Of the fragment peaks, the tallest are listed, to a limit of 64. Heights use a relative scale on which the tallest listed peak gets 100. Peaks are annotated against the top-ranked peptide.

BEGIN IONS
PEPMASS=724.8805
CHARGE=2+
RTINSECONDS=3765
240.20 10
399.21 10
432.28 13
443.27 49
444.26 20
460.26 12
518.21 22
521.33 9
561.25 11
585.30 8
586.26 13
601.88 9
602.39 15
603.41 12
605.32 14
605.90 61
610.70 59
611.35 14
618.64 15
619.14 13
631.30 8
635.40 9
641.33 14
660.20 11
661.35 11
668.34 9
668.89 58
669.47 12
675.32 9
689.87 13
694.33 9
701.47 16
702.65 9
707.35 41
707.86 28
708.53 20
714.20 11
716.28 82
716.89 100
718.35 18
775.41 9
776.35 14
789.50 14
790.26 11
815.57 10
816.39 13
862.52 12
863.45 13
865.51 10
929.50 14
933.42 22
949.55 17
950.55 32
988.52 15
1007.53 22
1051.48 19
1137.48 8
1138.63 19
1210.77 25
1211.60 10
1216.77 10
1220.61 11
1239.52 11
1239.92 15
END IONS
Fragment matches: b4+ (399.21), y4+ (432.28), y5+ (561.25), y13++ (668.34), p-H2O++ (716.28), y7+ or b8+ (775.41), y8+ (862.52), y9+ (949.55), y11+ (1137.48), y12-H2O+ (1220.61)
Top candidate: LPTSTSSTLESVAR, probability 0.99
Modified residues: none
Calculated monoisotopic mass: 1447.7518 Da
Error: -3.7 ppm
Intensity explained: 15%
Bond coverage: 7 of 13
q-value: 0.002
Species: Prymnesium parvum
Measured neutral mass: 1447.746 Da

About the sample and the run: Species of origin: Prymnesium parvum. Sample conditions: strain: 12B1; material: lyophilized cell pellet; extract: tryptic peptides (urea/SDS lysate). Protein digestion was performed with trypsin. Data were collected with CID fragmentation on Orbitrap Fusion. Fragment m/z values are accurate only to about 0.5.